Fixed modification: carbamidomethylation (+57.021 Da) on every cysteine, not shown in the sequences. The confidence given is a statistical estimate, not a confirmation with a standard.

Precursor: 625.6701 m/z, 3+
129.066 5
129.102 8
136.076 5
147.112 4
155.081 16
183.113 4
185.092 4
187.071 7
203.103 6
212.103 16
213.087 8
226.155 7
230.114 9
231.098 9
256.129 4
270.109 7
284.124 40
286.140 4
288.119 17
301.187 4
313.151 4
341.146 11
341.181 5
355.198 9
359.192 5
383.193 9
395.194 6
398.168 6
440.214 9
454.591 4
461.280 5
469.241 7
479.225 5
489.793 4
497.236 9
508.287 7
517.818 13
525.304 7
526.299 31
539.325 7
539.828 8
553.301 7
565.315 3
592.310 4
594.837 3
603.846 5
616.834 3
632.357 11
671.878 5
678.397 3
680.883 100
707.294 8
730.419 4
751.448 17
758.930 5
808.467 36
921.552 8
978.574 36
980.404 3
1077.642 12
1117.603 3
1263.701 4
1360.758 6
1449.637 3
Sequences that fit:
* GATEGVPGEVGLGPKPGAGPK, probability 0.99
Theoretical neutral mass: 1873.9898 Da
Matched intensity: 84%
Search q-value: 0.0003
Measured neutral mass: 1873.988 Da
Residues the ladder does not order: G1-A2, P14-K15, P16-A18, G19-P20
Peak assignments: 680.883 (y15^2), 284.124 (int. PGE), 808.467 (y9), 978.574 (y11), 526.299 (y6), 751.448 (y8), 288.119 (int. TEG), 155.081 (int. PG), 212.103 (b3-H2O), 1077.642 (y12), 632.357 (y14^2), 341.146 (b4-H2O), 383.193 (int. EGVP), 230.114 (b3), 231.098 (int. TE), 497.236 (b6-H2O), 440.214 (int. PGEVG), 355.198 (y4-NH3), 921.552 (y10), 539.828 (y12^2+i), 213.087 (int. TE-H2O), 129.102 (y1-H2O), 187.071 (int. EG), 508.287 (int. PKPGAG), 553.301 (int. PGEVGL), 270.109 (int. TEG-H2O), 539.325 (y12^2), 226.155 (y2-H2O), 398.168 (b5-H2O), 203.103 (int. TE-CO), 1360.758 (y15), 603.846 (y13^2), 758.930 (y17^2), 129.066 (b2), 461.280 (y10^2), 671.878 (y15-H2O^2), 301.187 (y3), 1263.701 (y14), 147.112 (y1), 286.140 (int. EGV), 489.793 (y11^2), 730.419 (y16^2), 594.837 (y13-H2O^2)

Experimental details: Digestion of the proteins employed trypsin. Tandem mass spectra were obtained on Q Exactive.